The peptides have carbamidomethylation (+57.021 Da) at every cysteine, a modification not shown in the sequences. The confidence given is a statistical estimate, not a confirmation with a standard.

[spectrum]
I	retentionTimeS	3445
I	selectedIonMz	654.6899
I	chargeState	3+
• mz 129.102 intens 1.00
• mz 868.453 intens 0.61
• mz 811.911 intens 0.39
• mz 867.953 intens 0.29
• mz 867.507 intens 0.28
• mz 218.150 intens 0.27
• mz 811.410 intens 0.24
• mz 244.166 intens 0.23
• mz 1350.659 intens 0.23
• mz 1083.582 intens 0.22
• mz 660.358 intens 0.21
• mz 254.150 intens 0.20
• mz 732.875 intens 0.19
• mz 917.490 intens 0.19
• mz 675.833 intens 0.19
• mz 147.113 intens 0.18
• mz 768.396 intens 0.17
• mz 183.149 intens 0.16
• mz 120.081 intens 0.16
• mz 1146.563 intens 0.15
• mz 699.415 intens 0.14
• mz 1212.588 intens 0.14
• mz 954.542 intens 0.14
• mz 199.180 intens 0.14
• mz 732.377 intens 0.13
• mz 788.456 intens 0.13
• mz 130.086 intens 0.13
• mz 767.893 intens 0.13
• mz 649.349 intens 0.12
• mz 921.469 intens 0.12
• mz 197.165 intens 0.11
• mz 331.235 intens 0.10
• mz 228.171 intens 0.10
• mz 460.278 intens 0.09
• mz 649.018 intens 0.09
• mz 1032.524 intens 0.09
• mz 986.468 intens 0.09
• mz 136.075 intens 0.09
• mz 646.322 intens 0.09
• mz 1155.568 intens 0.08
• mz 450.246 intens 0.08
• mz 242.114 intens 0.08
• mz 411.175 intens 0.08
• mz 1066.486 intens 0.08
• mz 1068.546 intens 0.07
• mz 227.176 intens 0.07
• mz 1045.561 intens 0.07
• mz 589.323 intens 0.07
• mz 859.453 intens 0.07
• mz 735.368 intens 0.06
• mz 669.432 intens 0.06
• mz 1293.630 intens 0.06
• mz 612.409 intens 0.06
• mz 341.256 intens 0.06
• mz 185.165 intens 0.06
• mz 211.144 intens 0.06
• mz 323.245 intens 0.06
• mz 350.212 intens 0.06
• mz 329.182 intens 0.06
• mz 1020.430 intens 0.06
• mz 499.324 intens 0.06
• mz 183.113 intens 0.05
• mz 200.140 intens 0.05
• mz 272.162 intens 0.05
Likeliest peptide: KVLSALGFNDEKAEEIAK
How sure: firm
PTMs: none
Formula: C87H144N22O29
Calculated mass: 1961.0470 Da
Mass error: +0.5 ppm
Intensity explained: 64%
Bonds covered: 16 of 17
Precursor neutral mass: 1961.048 Da
Stretches of unproven order: K1-V2
Identified fragments:
120.081,imm F
129.102,y1-H2O
130.086,y1-NH3
147.113,y1
200.140,y2-H2O
211.144,b2-NH3
218.150,y2
228.171,b2
254.150,internal LSA-H2O
272.162,internal LSA
323.245,b3-H2O
329.182,internal EKA
331.235,y3
341.256,b3
450.246,y8-H2O^2
460.278,y4
499.324,b5
589.323,y5
612.409,b6
649.018,precursor-NH3^3
649.349,precursor-NH3^3+i
660.358,y6
669.432,b7
675.833,y12^2
732.377,y13^2
732.875,y13^2+i
767.893,y14^2
768.396,y14^2+i
788.456,y7
811.410,y15^2
811.911,y15^2+i
867.953,y16^2
917.490,y8
1032.524,y9
1045.561,b10
1146.563,y10
1293.630,y11
1350.659,y12

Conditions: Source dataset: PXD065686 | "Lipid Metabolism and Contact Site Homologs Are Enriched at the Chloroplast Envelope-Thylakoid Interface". Species sampled: Lathyrus oleraceus. The sample: material: chloroplast membrane fraction; extract: sucrose gradient membrane fraction, in-gel tryptic digest. Protein cleavage by trypsin. Recorded on Orbitrap Eclipse.